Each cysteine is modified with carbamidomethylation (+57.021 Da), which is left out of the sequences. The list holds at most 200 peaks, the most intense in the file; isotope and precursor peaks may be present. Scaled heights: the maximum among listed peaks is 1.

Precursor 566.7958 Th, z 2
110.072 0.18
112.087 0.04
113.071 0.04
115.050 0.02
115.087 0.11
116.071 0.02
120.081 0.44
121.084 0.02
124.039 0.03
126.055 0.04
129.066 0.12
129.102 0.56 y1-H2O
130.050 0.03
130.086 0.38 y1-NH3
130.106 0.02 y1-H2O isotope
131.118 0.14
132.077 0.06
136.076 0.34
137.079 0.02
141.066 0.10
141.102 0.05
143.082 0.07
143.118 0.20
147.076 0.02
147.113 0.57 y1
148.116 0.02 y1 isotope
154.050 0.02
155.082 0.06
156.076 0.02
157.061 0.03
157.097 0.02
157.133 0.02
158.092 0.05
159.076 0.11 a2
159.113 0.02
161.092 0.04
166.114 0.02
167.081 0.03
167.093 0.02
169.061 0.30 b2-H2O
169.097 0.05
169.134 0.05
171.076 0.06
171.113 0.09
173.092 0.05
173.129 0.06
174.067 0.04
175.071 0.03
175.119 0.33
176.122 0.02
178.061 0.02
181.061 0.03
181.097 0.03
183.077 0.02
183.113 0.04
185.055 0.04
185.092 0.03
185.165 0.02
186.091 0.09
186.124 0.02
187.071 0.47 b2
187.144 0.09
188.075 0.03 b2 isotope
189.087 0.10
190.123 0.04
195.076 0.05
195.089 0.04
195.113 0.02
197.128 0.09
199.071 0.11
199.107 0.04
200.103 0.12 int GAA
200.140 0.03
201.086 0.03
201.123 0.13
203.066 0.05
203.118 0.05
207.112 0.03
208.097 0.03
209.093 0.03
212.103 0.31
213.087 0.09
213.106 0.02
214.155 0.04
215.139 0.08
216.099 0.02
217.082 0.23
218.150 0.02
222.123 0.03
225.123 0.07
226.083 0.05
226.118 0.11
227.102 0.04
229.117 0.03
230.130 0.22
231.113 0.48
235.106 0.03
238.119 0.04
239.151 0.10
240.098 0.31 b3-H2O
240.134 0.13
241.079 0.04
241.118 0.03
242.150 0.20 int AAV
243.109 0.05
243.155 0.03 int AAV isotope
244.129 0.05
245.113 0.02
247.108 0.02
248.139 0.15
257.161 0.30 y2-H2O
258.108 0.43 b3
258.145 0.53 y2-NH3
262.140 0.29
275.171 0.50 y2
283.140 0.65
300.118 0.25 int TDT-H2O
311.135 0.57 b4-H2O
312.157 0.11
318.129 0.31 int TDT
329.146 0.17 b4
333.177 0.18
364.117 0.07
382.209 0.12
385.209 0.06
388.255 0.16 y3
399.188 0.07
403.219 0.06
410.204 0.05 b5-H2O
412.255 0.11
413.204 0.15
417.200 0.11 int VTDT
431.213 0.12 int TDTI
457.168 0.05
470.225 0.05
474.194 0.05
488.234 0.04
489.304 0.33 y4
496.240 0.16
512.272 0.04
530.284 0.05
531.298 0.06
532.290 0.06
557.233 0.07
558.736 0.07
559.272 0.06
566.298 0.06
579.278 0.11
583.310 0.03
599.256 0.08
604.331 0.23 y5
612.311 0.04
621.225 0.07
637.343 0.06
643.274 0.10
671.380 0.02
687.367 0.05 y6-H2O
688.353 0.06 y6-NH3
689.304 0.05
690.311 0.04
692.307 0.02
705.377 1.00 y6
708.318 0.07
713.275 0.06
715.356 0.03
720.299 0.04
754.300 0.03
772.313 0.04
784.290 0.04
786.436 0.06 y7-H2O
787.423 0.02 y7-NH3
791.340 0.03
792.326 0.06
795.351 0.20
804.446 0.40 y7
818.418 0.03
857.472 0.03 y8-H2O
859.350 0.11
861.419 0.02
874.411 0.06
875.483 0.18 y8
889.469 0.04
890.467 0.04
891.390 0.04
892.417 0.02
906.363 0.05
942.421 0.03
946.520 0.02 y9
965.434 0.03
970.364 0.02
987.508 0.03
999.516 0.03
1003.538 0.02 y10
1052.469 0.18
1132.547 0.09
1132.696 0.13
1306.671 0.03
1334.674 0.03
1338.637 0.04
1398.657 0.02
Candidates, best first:
- EGAAVTDTIQK (prob. 99%)
PTMs: none
Formula: C47H81N13O19
Error: -0.1 ppm
Share of listed intensity explained: 43%
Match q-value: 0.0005

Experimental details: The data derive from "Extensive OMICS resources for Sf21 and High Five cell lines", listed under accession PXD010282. The study's record names Spodoptera frugiperda and Trichoplusia ni. Sample details: strain: Sf21; material: cells; extract: tryptic peptides, high pH reversed-phase prefractionated; method: MaxQuant Andromeda peak list, HCD FTMS. Proteins were proteolysed with trypsin. Fragment peaks have been charge-reduced to 1+ wherever their charge could be determined.